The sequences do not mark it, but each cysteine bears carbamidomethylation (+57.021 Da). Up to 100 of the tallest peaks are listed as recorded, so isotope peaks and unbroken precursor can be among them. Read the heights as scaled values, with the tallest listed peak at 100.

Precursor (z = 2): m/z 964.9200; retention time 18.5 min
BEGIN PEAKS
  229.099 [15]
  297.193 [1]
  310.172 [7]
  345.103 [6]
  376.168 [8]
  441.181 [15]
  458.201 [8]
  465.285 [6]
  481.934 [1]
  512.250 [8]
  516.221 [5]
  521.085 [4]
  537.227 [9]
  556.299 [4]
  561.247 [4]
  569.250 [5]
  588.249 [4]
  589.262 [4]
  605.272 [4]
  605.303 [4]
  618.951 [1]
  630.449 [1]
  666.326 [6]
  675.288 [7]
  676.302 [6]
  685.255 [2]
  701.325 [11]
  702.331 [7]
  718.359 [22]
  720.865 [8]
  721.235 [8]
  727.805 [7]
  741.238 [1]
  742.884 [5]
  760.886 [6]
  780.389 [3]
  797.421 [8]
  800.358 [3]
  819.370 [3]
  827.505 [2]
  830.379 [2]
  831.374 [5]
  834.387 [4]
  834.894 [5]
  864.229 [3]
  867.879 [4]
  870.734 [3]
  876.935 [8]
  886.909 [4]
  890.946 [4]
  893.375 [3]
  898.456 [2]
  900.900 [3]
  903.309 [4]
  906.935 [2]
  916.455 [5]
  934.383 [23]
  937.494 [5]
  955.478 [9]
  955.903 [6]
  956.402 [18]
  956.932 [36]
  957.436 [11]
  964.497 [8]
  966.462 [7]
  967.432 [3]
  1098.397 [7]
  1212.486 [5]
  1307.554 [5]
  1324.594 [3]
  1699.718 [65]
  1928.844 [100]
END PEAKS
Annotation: {"310.17": "y2", "376.17": "internal-PMF", "441.18": "b4-NH3", "458.20": "b4", "588.25": "b5-NH3", "605.27": "b5", "675.29": "y5", "701.33": "b6-NH3", "702.33": "b6-NH3 iso1", "718.36": "b6", "727.81": "y12-NH3^2+", "900.90": "y15^2+", "934.38": "y8", "955.90": "precursor-H2O^2+", "956.40": "precursor-NH3^2+", "1307.55": "y11-NH3", "1324.59": "y11", "1699.72": "y14"}
Likeliest peptide: QTPMFLNYGSDSDYYK [0.99]
Modifications: none; Molecular formula: C87H121N19O29S; Theoretical neutral mass: 1927.8298 Da; Precursor mass error: -2.3 ppm; Protein: U1 SNP1-associating protein 1 (USA1, Q03714); Position in protein: 205-220; Taxon: Saccharomyces cerevisiae; Stretches of unproven order: P3-M4, N7-Y8, G9-D11, S12-Y14, Y15-K16

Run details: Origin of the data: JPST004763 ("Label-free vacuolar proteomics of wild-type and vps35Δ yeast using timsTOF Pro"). This sample is of Saccharomyces cerevisiae origin. Protein cleavage by trypsin. Measurements were performed with timsTOF Pro as the instrument.